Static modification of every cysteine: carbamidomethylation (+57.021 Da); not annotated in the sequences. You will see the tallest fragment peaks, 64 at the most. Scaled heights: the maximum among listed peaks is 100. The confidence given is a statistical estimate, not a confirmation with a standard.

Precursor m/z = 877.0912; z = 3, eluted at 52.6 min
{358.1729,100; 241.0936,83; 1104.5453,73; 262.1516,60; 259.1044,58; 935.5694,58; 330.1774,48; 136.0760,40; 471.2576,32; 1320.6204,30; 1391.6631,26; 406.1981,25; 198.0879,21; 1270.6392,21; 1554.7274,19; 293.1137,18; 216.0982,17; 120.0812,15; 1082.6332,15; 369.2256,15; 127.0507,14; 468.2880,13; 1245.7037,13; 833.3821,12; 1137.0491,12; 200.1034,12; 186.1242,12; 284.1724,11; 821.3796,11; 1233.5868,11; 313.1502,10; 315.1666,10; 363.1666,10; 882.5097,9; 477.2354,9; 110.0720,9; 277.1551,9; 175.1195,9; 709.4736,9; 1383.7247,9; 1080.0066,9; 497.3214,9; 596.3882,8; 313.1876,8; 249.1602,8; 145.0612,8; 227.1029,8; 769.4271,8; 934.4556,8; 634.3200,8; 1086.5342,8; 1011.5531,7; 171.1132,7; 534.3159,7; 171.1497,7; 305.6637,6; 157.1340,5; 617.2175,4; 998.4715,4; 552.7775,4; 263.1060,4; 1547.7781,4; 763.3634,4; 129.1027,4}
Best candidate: (carb)-TNVLYELAQYASEPSEQEHLHK [90%]
PTMs: carbamylation on the N-terminus
Chemical formula: C115H173N31O40
Calculated mass: 2628.2456 Da
Precursor mass error: +2.3 ppm
Explained intensity: 62%
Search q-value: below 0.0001
Protein's organism: Mus musculus
Observed mass: 2628.252 Da
Stretches of unproven order: L7-Q9, P14-E18, H19-L20, H21-K22
Assignments: 358.1729 = b3 | 241.0936 = b2-H2O | 1104.5453 = y9 | 259.1044 = b2 | 330.1774 = a3 | 136.0760 = imm Y | 471.2576 = b4 | 1320.6204 = y11 | 1391.6631 = y12 | 406.1981 = LYE internal | 1554.7274 = y13 | 293.1137 = YE internal | 833.3821 = y14-NH3++ | 200.1034 = AQ internal | 284.1724 = y2 | 1233.5868 = y10 | 363.1666 = AQY internal | 477.2354 = YELA internal | 110.0720 = imm H | 277.1551 = LY internal | 1080.0066 = y18++ | 313.1876 = LAQ internal | 249.1602 = LY-CO internal | 145.0612 = b1 | 227.1029 = EP internal | 634.3200 = b5 | 1086.5342 = y9-H2O | 534.3159 = y4 | 998.4715 = y17++ | 552.7775 = y9++ | 763.3634 = b6 | 129.1027 = y1-H2O

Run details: The sample analysed here came from Mus musculus. Sample conditions: strain: NIH3T3; material: cell lysate; extract: biotinylated 20(S)-hydroxycholesterol probe pulldown. The digesting enzyme was trypsin. Acquired with HCD fragmentation.